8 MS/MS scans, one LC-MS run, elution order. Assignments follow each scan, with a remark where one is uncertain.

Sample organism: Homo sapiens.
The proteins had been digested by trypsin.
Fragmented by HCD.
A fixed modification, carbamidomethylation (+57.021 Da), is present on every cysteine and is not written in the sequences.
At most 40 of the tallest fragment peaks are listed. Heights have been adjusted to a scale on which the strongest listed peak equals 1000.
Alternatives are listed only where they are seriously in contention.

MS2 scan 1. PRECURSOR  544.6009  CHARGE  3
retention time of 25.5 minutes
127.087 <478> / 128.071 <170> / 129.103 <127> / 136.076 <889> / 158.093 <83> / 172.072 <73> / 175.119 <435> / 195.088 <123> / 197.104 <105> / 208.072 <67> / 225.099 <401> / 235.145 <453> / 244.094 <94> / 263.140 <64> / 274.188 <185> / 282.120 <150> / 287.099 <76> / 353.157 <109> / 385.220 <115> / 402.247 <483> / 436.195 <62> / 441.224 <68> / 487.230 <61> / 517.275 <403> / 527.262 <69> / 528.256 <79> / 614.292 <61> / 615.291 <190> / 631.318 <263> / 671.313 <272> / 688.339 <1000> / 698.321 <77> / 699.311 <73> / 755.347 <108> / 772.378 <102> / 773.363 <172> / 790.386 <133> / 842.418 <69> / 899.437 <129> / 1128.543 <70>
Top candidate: YVSHGATGK[+43.0058]GNDQVR
Probability correct: 0.99
Chemical formula: C67H106N24O24 | Calculated monoisotopic mass: 1630.7812 Da | Species: Homo sapiens
Interpreted peaks:
127.087 <478> <unknown> / 128.071 <170> <unknown> / 129.103 <127> <unknown> / 136.076 <889> <imm Y> / 158.093 <83> <y1-NH3> / 172.072 <73> <internal GN> / 175.119 <435> <y1> / 195.088 <123> <internal HG> / 197.104 <105> <internal SH-CO> / 208.072 <67> <unknown> / 225.099 <401> <internal SH> / 235.145 <453> <a2> / 244.094 <94> <internal DQ> / 263.140 <64> <b2> / 274.188 <185> <y2> / 282.120 <150> <internal SHG> / 287.099 <76> <internal GND> / 353.157 <109> <internal SHGA> / 385.220 <115> <y3-NH3> / 402.247 <483> <y3> / 436.195 <62> <unknown> / 441.224 <68> <unknown> / 487.230 <61> <b4> / 517.275 <403> <y4> / 527.262 <69> <unknown> / 528.256 <79> <unknown> / 614.292 <61> <y5-NH3> / 615.291 <190> <b6> / 631.318 <263> <y5> / 671.313 <272> <y6-NH3> / 688.339 <1000> <y6> / 698.321 <77> <b7-H2O> / 699.311 <73> <unknown> / 755.347 <108> <b8-H2O> / 772.378 <102> <unknown> / 773.363 <172> <b8> / 790.386 <133> <unknown> / 842.418 <69> <y7-NH3> / 899.437 <129> <y8-NH3> / 1128.543 <70> <y11-NH3>

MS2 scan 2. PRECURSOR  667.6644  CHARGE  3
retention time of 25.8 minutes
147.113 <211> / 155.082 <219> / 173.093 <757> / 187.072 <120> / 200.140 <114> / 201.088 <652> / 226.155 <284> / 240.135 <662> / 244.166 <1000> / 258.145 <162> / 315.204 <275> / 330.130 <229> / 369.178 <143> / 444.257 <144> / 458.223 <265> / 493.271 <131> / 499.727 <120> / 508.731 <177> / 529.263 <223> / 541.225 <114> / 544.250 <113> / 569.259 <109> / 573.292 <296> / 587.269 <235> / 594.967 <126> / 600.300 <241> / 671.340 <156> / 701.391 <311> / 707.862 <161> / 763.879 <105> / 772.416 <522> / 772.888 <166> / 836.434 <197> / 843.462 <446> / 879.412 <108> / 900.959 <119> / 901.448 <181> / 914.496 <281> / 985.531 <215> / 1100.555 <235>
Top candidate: AEEKEGEKDAAAAKEEAPK
Probability correct: 0.99
Chemical formula: C83H137N23O34 | Calculated monoisotopic mass: 1999.9698 Da | Species: Homo sapiens
Interpreted peaks:
147.113 <211> <y1> / 155.082 <219> <unknown> / 173.093 <757> <a2> / 187.072 <120> <internal EG> / 200.140 <114> <internal AK> / 201.088 <652> <b2> / 226.155 <284> <y2-H2O> / 240.135 <662> <internal EK-H2O> / 244.166 <1000> <y2> / 258.145 <162> <internal EK> / 315.204 <275> <y3> / 330.130 <229> <b3> / 369.178 <143> <unknown> / 444.257 <144> <unknown> / 458.223 <265> <b4> / 493.271 <131> <y10 2+> / 499.727 <120> <b9-H2O 2+> / 508.731 <177> <b9 2+> / 529.263 <223> <unknown> / 541.225 <114> <unknown> / 544.250 <113> <b10 2+> / 569.259 <109> <b5-H2O> / 573.292 <296> <y5> / 587.269 <235> <b5> / 594.967 <126> <unknown> / 600.300 <241> <unknown> / 671.340 <156> <unknown> / 701.391 <311> <y6> / 707.862 <161> <y14 2+> / 763.879 <105> <y15-NH3 2+> / 772.416 <522> <y7> / 772.888 <166> <unknown> / 836.434 <197> <y16 2+> / 843.462 <446> <y8> / 879.412 <108> <b17 2+> / 900.959 <119> <y17 2+> / 901.448 <181> <unknown> / 914.496 <281> <y9> / 985.531 <215> <y10> / 1100.555 <235> <y11>

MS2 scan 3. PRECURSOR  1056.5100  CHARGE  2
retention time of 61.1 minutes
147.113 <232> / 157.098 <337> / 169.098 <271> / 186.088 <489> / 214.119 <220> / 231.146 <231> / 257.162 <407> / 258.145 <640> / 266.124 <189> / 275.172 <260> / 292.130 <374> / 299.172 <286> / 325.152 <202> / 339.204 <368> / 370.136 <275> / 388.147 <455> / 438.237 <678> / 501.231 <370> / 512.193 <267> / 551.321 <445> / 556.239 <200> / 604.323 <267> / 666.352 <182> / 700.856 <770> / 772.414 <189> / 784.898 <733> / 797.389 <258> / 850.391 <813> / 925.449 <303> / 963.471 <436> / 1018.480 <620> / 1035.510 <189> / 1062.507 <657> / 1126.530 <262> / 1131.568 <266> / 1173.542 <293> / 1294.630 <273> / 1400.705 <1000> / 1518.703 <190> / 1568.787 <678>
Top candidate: [+43.0058]-LGQSDPAPLQHQMDIYQK
Probability correct: 0.99
Chemical formula: C91H142N26O30S | Calculated monoisotopic mass: 2111.0106 Da | Species: Homo sapiens
Interpreted peaks:
147.113 <232> <y1> / 157.098 <337> <b1> / 169.098 <271> <internal PA> / 186.088 <489> <internal GQ> / 214.119 <220> <b2> / 231.146 <231> <unknown> / 257.162 <407> <y2-H2O> / 258.145 <640> <y2-NH3> / 266.124 <189> <internal QH> / 275.172 <260> <y2> / 292.130 <374> <internal YQ> / 299.172 <286> <unknown> / 325.152 <202> <b3-NH3> / 339.204 <368> <internal PLQ> / 370.136 <275> <unknown> / 388.147 <455> <internal GQSD> / 438.237 <678> <y3> / 501.231 <370> <unknown> / 512.193 <267> <internal HQMD> / 551.321 <445> <y4> / 556.239 <200> <unknown> / 604.323 <267> <internal PLQHQ> / 666.352 <182> <y5> / 700.856 <770> <y11 2+> / 772.414 <189> <unknown> / 784.898 <733> <y13 2+> / 797.389 <258> <y6> / 850.391 <813> <unknown> / 925.449 <303> <y7> / 963.471 <436> <unknown> / 1018.480 <620> <unknown> / 1035.510 <189> <unknown> / 1062.507 <657> <y8> / 1126.530 <262> <unknown> / 1131.568 <266> <unknown> / 1173.542 <293> <y9-NH3> / 1294.630 <273> <unknown> / 1400.705 <1000> <y11> / 1518.703 <190> <unknown> / 1568.787 <678> <y13>

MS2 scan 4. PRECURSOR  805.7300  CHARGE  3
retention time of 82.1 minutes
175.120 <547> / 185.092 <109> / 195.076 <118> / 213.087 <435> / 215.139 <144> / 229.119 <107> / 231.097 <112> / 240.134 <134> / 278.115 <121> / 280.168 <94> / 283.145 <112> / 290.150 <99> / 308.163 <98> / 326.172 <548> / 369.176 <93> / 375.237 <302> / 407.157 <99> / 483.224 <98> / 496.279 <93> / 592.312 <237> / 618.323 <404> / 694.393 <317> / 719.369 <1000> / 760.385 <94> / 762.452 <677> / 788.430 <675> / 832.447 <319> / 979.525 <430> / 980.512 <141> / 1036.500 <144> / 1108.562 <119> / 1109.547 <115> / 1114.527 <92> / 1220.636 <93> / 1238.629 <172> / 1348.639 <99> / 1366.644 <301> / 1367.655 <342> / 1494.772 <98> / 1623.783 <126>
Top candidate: ETLAVNYEKEEEFLTNELSR selected as M+1
Probability correct: 0.85
Alternative assignments: ETLAVN[+0.9840]YEKEEEFLTNELSR (0.05)
Either deamidation, or the instrument picked a heavier isotope.
Chemical formula: C105H164N26O39 | Calculated monoisotopic mass: 2413.1649 Da | Species: Homo sapiens
Interpreted peaks, taking the likeliest candidate:
175.120 <547> <y1> / 185.092 <109> <unknown> / 195.076 <118> <unknown> / 213.087 <435> <b2-H2O> / 215.139 <144> <internal TL> / 229.119 <107> <unknown> / 231.097 <112> <b2> / 240.134 <134> <unknown> / 278.115 <121> <internal NY> / 280.168 <94> <unknown> / 283.145 <112> <unknown> / 290.150 <99> <unknown> / 308.163 <98> <unknown> / 326.172 <548> <b3-H2O> / 369.176 <93> <unknown> / 375.237 <302> <y3> / 407.157 <99> <internal NYE> / 483.224 <98> <unknown> / 496.279 <93> <b5-H2O> / 592.312 <237> <unknown> / 618.323 <404> <y5> / 694.393 <317> <unknown> / 719.369 <1000> <y6> / 760.385 <94> <unknown> / 762.452 <677> <unknown> / 788.430 <675> <unknown> / 832.447 <319> <y7> / 979.525 <430> <y8> / 980.512 <141> <unknown> / 1036.500 <144> <unknown> / 1108.562 <119> <y9> / 1109.547 <115> <unknown> / 1114.527 <92> <unknown> / 1220.636 <93> <unknown> / 1238.629 <172> <unknown> / 1348.639 <99> <y11-H2O> / 1366.644 <301> <y11> / 1367.655 <342> <y11 iso1> / 1494.772 <98> <y12> / 1623.783 <126> <y13>

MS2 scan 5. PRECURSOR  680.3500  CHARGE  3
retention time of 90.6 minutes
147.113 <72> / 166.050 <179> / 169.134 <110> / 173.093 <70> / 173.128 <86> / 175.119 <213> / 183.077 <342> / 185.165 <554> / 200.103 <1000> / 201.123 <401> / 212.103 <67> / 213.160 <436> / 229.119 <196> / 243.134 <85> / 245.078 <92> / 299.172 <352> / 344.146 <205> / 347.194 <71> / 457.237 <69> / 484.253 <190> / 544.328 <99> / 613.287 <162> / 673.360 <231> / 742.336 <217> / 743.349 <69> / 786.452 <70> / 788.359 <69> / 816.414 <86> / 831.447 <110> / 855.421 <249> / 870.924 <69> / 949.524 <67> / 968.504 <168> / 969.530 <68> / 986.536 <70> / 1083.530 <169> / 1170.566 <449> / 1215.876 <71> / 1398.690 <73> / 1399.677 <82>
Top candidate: AQVLVEDISDILEEHAEK selected as M+1
Probability correct: 0.90
Chemical formula: C88H144N22O33 | Calculated monoisotopic mass: 2037.0266 Da | Species: Homo sapiens
Interpreted peaks:
147.113 <72> <y1> / 166.050 <179> <unknown> / 169.134 <110> <unknown> / 173.093 <70> <unknown> / 173.128 <86> <internal IS-CO> / 175.119 <213> <unknown> / 183.077 <342> <b2-NH3> / 185.165 <554> <internal VL-CO> / 200.103 <1000> <b2> / 201.123 <401> <internal IS> / 212.103 <67> <unknown> / 213.160 <436> <internal VL> / 229.119 <196> <internal VE> / 243.134 <85> <internal LE> / 245.078 <92> <internal ED> / 299.172 <352> <b3> / 344.146 <205> <internal VED> / 347.194 <71> <y3> / 457.237 <69> <unknown> / 484.253 <190> <y4> / 544.328 <99> <unknown> / 613.287 <162> <y5> / 673.360 <231> <unknown> / 742.336 <217> <y6> / 743.349 <69> <unknown> / 786.452 <70> <unknown> / 788.359 <69> <unknown> / 816.414 <86> <unknown> / 831.447 <110> <unknown> / 855.421 <249> <y7> / 870.924 <69> <unknown> / 949.524 <67> <unknown> / 968.504 <168> <y8> / 969.530 <68> <unknown> / 986.536 <70> <unknown> / 1083.530 <169> <y9> / 1170.566 <449> <y10> / 1215.876 <71> <unknown> / 1398.690 <73> <y12> / 1399.677 <82> <unknown>

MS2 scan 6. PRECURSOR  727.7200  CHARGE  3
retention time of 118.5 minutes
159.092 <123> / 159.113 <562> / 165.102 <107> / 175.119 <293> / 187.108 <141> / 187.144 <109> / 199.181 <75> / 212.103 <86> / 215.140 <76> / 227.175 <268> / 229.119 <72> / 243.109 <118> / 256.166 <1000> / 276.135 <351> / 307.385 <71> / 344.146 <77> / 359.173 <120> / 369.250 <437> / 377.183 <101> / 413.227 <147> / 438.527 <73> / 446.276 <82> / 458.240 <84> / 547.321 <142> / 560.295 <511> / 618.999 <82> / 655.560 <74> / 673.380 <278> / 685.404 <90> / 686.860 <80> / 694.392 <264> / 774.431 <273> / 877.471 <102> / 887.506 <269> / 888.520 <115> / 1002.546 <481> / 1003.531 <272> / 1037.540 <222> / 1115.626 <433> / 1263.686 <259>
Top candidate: SVFQTINQFLDLTLFTHR selected as M+1
Probability correct: 0.55
Alternative assignments: SVFQTIN[+0.9840]QFLDLTLFTHR (0.15); SVFQ[+0.9840]TINQFLDLTLFTHR (0.10); SVFQTINQ[+0.9840]FLDLTLFTHR (0.10)
Species: Homo sapiens
Interpreted peaks, taking the likeliest candidate:
159.092 <123> <unknown> / 159.113 <562> <a2> / 165.102 <107> <unknown> / 175.119 <293> <y1> / 187.108 <141> <b2> / 187.144 <109> <internal TI-CO> / 199.181 <75> <unknown> / 212.103 <86> <unknown> / 215.140 <76> <internal TI> / 227.175 <268> <unknown> / 229.119 <72> <internal LD> / 243.109 <118> <internal NQ> / 256.166 <1000> <unknown> / 276.135 <351> <internal FQ> / 307.385 <71> <unknown> / 344.146 <77> <unknown> / 359.173 <120> <internal FQT-H2O> / 369.250 <437> <unknown> / 377.183 <101> <internal FQT> / 413.227 <147> <y3> / 438.527 <73> <unknown> / 446.276 <82> <unknown> / 458.240 <84> <unknown> / 547.321 <142> <unknown> / 560.295 <511> <y4> / 618.999 <82> <unknown> / 655.560 <74> <unknown> / 673.380 <278> <y5> / 685.404 <90> <unknown> / 686.860 <80> <unknown> / 694.392 <264> <unknown> / 774.431 <273> <y6> / 877.471 <102> <unknown> / 887.506 <269> <y7> / 888.520 <115> <unknown> / 1002.546 <481> <y8> / 1003.531 <272> <b17 2+> / 1037.540 <222> <unknown> / 1115.626 <433> <y9> / 1263.686 <259> <unknown>

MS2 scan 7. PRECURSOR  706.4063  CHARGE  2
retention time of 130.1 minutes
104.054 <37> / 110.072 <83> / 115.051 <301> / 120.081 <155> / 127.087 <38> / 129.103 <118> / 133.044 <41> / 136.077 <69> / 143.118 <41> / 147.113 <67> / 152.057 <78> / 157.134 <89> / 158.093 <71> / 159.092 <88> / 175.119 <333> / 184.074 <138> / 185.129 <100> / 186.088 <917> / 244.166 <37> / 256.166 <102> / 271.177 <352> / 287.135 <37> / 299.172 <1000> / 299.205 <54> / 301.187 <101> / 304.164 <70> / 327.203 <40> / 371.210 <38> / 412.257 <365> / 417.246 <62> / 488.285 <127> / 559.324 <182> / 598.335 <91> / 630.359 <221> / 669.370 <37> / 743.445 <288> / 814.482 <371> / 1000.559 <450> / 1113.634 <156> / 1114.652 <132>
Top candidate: [+43.0058]-AALLWALAAALER
Probability correct: 0.99
Chemical formula: C65H106N18O17 | Calculated monoisotopic mass: 1410.7983 Da | Species: Homo sapiens
Interpreted peaks:
104.054 <37> <unknown> / 110.072 <83> <unknown> / 115.051 <301> <b1> / 120.081 <155> <unknown> / 127.087 <38> <unknown> / 129.103 <118> <unknown> / 133.044 <41> <unknown> / 136.077 <69> <unknown> / 143.118 <41> <unknown> / 147.113 <67> <unknown> / 152.057 <78> <unknown> / 157.134 <89> <internal AL-CO> / 158.093 <71> <a2> / 159.092 <88> <imm W> / 175.119 <333> <y1> / 184.074 <138> <unknown> / 185.129 <100> <internal AL> / 186.088 <917> <b2> / 244.166 <37> <unknown> / 256.166 <102> <internal ALA> / 271.177 <352> <a3> / 287.135 <37> <y2-NH3> / 299.172 <1000> <b3> / 299.205 <54> <unknown> / 301.187 <101> <unknown> / 304.164 <70> <y2> / 327.203 <40> <internal ALAA> / 371.210 <38> <internal LWA> / 412.257 <365> <b4> / 417.246 <62> <y3> / 488.285 <127> <y4> / 559.324 <182> <y5> / 598.335 <91> <b5> / 630.359 <221> <y6> / 669.370 <37> <b6> / 743.445 <288> <y7> / 814.482 <371> <y8> / 1000.559 <450> <y9> / 1113.634 <156> <y10> / 1114.652 <132> <unknown>

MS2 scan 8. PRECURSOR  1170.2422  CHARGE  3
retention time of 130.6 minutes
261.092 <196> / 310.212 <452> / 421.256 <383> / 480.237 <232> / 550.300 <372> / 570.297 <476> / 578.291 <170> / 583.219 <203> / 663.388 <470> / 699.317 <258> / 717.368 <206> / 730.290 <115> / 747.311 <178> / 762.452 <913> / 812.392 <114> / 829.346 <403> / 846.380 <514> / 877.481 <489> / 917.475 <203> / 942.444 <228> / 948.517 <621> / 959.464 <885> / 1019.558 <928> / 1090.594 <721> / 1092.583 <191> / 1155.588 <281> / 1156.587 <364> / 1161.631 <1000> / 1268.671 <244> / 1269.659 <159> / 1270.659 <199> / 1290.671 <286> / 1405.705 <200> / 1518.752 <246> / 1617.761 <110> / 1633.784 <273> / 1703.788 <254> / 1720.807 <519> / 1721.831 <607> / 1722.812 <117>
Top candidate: FPDMAANVIPVLMEFLSDNNEAAAADVLEFVR
Probability correct: 0.99
Chemical formula: C157H242N38O49S2 | Calculated monoisotopic mass: 3507.7054 Da | Species: Homo sapiens
Interpreted peaks:
261.092 <196> <internal ME> / 310.212 <452> <internal VIP> / 421.256 <383> <y3> / 480.237 <232> <unknown> / 550.300 <372> <y4> / 570.297 <476> <internal PVLME> / 578.291 <170> <unknown> / 583.219 <203> <unknown> / 663.388 <470> <y5> / 699.317 <258> <unknown> / 717.368 <206> <internal PVLMEF> / 730.290 <115> <b7-NH3> / 747.311 <178> <b7> / 762.452 <913> <y6> / 812.392 <114> <unknown> / 829.346 <403> <b8-NH3> / 846.380 <514> <b8> / 877.481 <489> <y7> / 917.475 <203> <unknown> / 942.444 <228> <b9-NH3> / 948.517 <621> <y8> / 959.464 <885> <b9> / 1019.558 <928> <y9> / 1090.594 <721> <y10> / 1092.583 <191> <unknown> / 1155.588 <281> <b11> / 1156.587 <364> <b11 iso1> / 1161.631 <1000> <y11> / 1268.671 <244> <b12> / 1269.659 <159> <unknown> / 1270.659 <199> <unknown> / 1290.671 <286> <y12> / 1405.705 <200> <unknown> / 1518.752 <246> <y14> / 1617.761 <110> <unknown> / 1633.784 <273> <y15> / 1703.788 <254> <y16-NH3> / 1720.807 <519> <y16> / 1721.831 <607> <unknown> / 1722.812 <117> <unknown>